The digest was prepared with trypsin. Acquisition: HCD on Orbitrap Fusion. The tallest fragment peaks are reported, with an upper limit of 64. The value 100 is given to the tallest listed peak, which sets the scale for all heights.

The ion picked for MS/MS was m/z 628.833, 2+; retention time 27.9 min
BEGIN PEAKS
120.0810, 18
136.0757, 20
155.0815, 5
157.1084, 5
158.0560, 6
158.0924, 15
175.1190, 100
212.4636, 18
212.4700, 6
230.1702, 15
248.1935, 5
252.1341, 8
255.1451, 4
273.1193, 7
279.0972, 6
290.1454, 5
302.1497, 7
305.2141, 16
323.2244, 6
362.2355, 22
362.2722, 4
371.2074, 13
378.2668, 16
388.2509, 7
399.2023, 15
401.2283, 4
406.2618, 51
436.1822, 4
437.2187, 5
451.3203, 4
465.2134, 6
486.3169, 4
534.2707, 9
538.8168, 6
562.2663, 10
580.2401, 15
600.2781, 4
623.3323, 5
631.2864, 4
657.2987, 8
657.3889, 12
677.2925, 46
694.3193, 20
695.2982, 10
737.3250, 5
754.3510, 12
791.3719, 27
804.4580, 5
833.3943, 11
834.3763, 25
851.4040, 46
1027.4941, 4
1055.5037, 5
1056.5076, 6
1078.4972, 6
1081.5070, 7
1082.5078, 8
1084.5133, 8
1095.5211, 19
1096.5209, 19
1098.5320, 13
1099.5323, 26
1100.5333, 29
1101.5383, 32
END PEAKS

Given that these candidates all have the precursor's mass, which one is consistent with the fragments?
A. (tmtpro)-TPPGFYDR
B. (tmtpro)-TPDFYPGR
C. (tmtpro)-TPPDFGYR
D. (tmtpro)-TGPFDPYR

Answer: A ((tmtpro)-TPPGFYDR).

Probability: 99%
Annotation: imm(F) = 120.0810, imm(Y) = 136.0757, int PG = 155.0815, y1-H2O = 157.1084, y1-NH3 = 158.0924, y1 = 175.1190, int PPG = 252.1341, y2-NH3 = 273.1193, int YD = 279.0972, y2 = 290.1454, int PGF = 302.1497, whole tag = 305.2141, a1 = 378.2668, int PPGF = 399.2023, b1 = 406.2618, y3-NH3 = 436.1822, int PGFY = 465.2134, int PPGFY = 562.2663, int PGFYD = 580.2401, y4 = 600.2781, y5 = 657.2987, b4 = 657.3889, int PPGFYD = 677.2925, y6-NH3 = 737.3250, y6 = 754.3510, b5 = 804.4580, y7-H2O = 833.3943, y7-NH3 = 834.3763, y7 = 851.4040